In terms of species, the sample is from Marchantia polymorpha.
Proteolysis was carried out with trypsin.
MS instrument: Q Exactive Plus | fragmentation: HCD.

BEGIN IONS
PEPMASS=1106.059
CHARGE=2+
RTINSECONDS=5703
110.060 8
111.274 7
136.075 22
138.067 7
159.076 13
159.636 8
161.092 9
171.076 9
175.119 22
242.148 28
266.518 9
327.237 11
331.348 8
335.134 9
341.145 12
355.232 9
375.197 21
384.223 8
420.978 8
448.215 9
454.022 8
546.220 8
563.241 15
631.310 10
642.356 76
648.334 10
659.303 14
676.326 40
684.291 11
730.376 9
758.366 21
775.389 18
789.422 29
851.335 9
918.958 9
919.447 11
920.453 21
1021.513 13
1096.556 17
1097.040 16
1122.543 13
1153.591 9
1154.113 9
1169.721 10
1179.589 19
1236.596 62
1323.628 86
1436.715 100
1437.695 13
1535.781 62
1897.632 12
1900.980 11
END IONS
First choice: DLYGNIVLSGGTTMFPGIAER
How sure: very strong, 99%
Theoretical neutral mass: 2210.1042 Da | Intensity explained: 75% | Cleavages seen: 13 of 20 | Order taken from the database: D1-N5, P16-I18, A19-E20
What each peak is: Y immonium (136.075) | int(GT) (159.076) | y1 (175.119) | int(GIA) (242.148) | int(YGN) (335.134) | y3 (375.197) | int(GNIV) (384.223) | int(LYGN) (448.215) | b5-NH3 (546.220) | b5 (563.241) | y6 (642.356) | a6 (648.334) | b6-NH3 (659.303) | b6 (676.326) | b7-NH3 (758.366) | b7 (775.389) | y7 (789.422) | y8 (920.453) | y9 (1021.513) | precursor-H2O++ (1097.040) | y10 (1122.543) | y11 (1179.589) | y12 (1236.596) | y13 (1323.628) | y14 (1436.715) | y15 (1535.781)